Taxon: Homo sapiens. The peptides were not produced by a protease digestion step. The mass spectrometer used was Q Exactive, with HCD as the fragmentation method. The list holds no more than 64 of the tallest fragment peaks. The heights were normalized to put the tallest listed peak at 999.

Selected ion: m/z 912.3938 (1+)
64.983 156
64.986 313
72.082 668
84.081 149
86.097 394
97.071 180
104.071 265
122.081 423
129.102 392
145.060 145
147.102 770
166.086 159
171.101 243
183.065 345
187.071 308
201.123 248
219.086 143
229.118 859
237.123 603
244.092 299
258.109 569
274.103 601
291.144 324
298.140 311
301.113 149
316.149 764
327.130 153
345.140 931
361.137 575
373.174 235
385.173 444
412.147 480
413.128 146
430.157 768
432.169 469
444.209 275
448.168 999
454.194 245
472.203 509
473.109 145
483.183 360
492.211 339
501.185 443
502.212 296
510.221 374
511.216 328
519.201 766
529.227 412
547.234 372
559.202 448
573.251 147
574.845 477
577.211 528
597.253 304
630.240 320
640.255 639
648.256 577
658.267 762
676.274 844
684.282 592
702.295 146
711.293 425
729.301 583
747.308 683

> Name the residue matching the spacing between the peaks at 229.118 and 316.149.
Observed difference: 87.031. Matching residue: serine (S). Residue mass: 87.032.

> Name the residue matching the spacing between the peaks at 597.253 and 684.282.
Gap: 87.029 | Match: serine (S) | Residue mass: 87.032

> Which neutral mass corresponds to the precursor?
911.387 Da = 1 × (m/z − 1.00728).

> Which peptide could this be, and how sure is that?
VESSSGEAF
Confidence: almost certain, 99%

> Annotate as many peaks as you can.
72.082 -> V immonium | 166.086 -> y1 | 201.123 -> a2 | 229.118 -> b2 | 237.123 -> y2 | 258.109 -> internal-GEA | 274.103 -> internal-SGE | 316.149 -> b3 | 345.140 -> internal-SGEA | 361.137 -> internal-SSGE | 385.173 -> b4-H2O | 472.203 -> b5-H2O | 492.211 -> y5-H2O | 510.221 -> y5 | 529.227 -> b6-H2O | 547.234 -> b6 | 597.253 -> y6 | 658.267 -> b7-H2O | 676.274 -> b7 | 684.282 -> y7 | 729.301 -> b8-H2O | 747.308 -> b8

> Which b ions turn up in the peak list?
b2, b3, b6, b7 and b8.

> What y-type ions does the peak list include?
y1, y2, y5, y6 and y7.

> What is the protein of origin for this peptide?
Alpha-2-HS-glycoprotein (AHSG, P12763, Bos taurus), residues 321 to 329.